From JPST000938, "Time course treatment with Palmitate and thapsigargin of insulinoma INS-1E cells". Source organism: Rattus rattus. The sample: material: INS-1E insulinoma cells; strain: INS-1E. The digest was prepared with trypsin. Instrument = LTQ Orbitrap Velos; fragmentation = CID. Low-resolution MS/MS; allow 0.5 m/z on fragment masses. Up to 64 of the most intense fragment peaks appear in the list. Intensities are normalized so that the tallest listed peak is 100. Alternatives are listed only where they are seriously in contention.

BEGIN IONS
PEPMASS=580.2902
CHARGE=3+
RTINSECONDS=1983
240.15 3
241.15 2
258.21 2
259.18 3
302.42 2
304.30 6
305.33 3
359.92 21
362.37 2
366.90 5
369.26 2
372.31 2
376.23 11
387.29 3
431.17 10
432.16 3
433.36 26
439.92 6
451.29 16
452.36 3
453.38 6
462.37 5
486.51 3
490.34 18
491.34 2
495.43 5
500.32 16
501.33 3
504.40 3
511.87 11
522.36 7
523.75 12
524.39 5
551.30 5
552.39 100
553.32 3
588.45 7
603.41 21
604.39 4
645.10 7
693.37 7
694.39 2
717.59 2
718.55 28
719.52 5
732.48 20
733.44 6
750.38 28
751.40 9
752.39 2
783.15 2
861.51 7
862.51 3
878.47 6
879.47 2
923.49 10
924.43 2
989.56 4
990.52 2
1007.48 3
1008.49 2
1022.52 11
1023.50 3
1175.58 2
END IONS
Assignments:
y2 304.30
b1 362.37
y7++ 439.92
y3 451.29
y3 isotope 452.36
a2 462.37
b2 490.34
b2 isotope 491.34
y8++ 504.40
b7++ 523.75
b8++ 588.45
b3 603.41
b3 isotope 604.39
y5 693.37
y5 isotope 694.39
b10++ 718.55
b4 732.48
b4 isotope 733.44
y6 750.38
y6 isotope 751.40
b5 861.51
b5 isotope 862.51
y7 878.47
y7 isotope 879.47
b6 989.56
b6 isotope 990.52
y8 1007.48
y8 isotope 1008.49
b8 1175.58
Assignment: [+304.2054]-GQIEEQGELM[+15.9949]ER
Certainty: 99%
Monoisotopic mass: 1737.8510 Da
Explained intensity: 43%
Backbone bonds with an ion: 10 of 11
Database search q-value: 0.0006
Measured neutral mass: 1737.849 Da